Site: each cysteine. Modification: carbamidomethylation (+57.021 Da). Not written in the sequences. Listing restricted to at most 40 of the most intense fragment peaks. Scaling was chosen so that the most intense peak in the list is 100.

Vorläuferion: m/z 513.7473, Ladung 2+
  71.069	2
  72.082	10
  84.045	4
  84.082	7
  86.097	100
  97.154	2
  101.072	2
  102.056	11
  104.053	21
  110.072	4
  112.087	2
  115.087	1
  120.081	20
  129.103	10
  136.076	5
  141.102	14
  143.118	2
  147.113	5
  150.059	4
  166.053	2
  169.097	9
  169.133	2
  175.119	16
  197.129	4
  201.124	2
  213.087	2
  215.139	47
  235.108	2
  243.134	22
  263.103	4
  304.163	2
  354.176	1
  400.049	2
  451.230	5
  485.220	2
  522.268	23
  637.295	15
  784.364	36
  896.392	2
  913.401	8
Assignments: imm. E-H2O at 84.05 | imm. L/I at 86.10 | imm. E at 102.06 | imm. R-NH3 at 112.09 | imm. F at 120.08 | y1 at 175.12 | a2 at 215.14 | int. FD-CO at 235.11 | b2 at 243.13 | int. FD at 263.10 | y2 at 304.16 | y3 at 451.23 | y4 at 522.27 | y5 at 637.30 | y6 at 784.36 | y7 at 913.40
Sequence: LEFDAFER
Confidence: high, 99%
PTMs: none; Monoisotopic mass: 1025.4818 Da; Precursor error: -1.7 ppm; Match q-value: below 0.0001; Order taken from the database: none

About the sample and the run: Species: Paracoccus denitrificans PD1222. Conditions of this sample: strain: PD1222; material: cells; time: mid-exponential phase; extract: SDS lysate, tryptic peptides (SP3). The peptides result from digestion with trypsin. The instrument in this experiment was Q Exactive.